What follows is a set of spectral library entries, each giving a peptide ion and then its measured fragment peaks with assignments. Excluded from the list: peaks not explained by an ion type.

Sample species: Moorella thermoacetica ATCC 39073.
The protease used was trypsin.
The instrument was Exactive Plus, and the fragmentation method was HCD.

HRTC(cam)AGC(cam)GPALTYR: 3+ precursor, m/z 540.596
1) 112.087 | 11 (immonium R-NH3)
2) 133.043 | 15 (immonium C(cam))
3) 136.076 | 36 (immonium Y)
4) 158.093 | 10 (y1-NH3)
5) 175.119 | 100 (y1)
6) 276.161 | 22 (b2-H2O)
7) 278.127 | 14 (b4(2+))
8) 303.178 | 6 (y5-H2O(2+))
9) 439.230 | 15 (y3)
10) 534.731 | 6 (b10(2+))
11) 552.315 | 14 (y4)
12) 623.351 | 15 (y5)
13) 683.307 | 16 (b6)
14) 720.409 | 22 (y6)
15) 777.426 | 23 (y7)
16) 900.360 | 10 (b8)
Est. probability: 0.90